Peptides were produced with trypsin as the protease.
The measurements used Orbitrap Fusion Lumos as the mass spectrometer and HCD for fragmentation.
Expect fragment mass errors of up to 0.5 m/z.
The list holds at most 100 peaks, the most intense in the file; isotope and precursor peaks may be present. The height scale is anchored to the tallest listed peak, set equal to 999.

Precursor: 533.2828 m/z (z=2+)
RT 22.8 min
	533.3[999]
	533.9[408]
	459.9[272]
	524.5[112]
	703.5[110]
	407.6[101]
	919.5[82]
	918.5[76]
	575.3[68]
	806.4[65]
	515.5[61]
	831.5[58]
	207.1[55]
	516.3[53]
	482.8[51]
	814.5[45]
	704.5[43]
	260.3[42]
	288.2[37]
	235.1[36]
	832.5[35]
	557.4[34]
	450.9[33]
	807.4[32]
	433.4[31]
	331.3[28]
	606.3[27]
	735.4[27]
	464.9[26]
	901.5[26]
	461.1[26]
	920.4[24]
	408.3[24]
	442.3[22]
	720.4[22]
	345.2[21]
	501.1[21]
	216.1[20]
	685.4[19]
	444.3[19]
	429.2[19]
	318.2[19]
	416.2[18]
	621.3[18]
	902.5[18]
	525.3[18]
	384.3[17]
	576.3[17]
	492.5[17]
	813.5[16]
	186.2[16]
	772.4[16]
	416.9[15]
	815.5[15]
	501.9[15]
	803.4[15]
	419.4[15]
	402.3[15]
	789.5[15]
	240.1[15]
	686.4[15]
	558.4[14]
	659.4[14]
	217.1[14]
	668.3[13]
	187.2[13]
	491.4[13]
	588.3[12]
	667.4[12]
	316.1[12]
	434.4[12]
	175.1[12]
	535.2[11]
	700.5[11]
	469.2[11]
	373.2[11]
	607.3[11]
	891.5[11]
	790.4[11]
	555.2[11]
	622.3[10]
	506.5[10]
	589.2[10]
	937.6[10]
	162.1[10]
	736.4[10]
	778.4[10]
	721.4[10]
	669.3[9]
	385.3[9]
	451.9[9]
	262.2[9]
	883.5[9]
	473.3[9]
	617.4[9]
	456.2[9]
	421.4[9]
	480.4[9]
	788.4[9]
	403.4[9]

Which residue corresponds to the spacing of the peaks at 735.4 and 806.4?
The observed gap, 71.0, agrees with the residue mass of alanine (A), 71.0.

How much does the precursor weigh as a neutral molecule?
That works out to 1064.551 Da: (m/z − 1.00728) × 2.

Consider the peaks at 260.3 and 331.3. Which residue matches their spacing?
Here the gap is 71.0, a match for alanine (A) with its residue mass of 71.0.

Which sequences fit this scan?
{"FSQKDEALK": "99%"}

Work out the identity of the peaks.
y2 = 260.3, y3 = 331.3, y5 = 575.3, y5^2 = 288.2, y6 = 703.5, y7 = 831.5, y8 = 918.5, y8^2 = 459.9, b2 = 235.1, b4 = 491.4, b5 = 606.3, b6 = 735.4, b7 = 806.4, b8 = 919.5, y4-H2O = 442.3, y5-H2O = 557.4, y6-H2O = 685.4, y7-H2O = 813.5, y7-NH3 = 814.5, y8-H2O^2 = 450.9, b3-H2O = 345.2, b4-H2O = 473.3, b5-H2O = 588.3, b7-H2O = 788.4, b7-NH3 = 789.5, a2 = 207.1, prec-H2O^2 = 524.5, y5 M+1 = 576.3, b5 M+1 = 607.3, y6 M+1 = 704.5, b6 M+1 = 736.4, b7 M+1 = 807.4, y7-NH3 M+1 = 815.5, y7 M+1 = 832.5, b8 M+1 = 920.4